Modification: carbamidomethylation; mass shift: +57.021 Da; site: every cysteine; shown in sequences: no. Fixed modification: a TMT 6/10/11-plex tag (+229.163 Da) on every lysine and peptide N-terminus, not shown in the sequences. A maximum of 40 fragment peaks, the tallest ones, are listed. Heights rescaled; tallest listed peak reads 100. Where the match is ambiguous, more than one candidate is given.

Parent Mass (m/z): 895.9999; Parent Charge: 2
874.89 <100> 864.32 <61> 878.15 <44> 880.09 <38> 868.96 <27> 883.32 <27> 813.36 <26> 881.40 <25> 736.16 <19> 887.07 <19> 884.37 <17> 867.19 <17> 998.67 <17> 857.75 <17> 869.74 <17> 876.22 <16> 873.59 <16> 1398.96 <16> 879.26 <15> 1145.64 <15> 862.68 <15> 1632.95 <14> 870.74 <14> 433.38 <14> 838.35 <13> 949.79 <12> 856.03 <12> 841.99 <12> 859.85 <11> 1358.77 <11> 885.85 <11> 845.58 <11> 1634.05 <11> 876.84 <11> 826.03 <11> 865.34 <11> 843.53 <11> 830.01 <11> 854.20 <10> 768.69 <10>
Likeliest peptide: YGPVFSFTMVGK (fairly high, 90%)
PTMs: only the fixed ones
Precursor error: +0.6 ppm
Backbone bonds with an ion: 4 of 11
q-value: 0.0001
Protein match: Lanosterol 14-alpha demethylase (CYP51A1, Q16850)
Position in protein: 98-109
Protein's organism: Homo sapiens
Observed mass: 1789.985 Da
Stretches of unproven order: G2-V4, S6-V10, G11-K12
Ion assignments:
433.38	y2
998.67	y7
1145.64	y8
1398.96	y11
1358.77	b10
862.68	b6-H2O
887.07	parent-H2O²⁺

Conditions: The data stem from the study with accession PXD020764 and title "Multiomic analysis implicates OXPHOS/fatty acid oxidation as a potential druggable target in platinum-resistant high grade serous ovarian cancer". Species of origin: Homo sapiens. Proteolysis was carried out with trypsin. Note that the data were acquired on Orbitrap Fusion with CID fragmentation. MS2 resolution: low (0.5 m/z tolerance).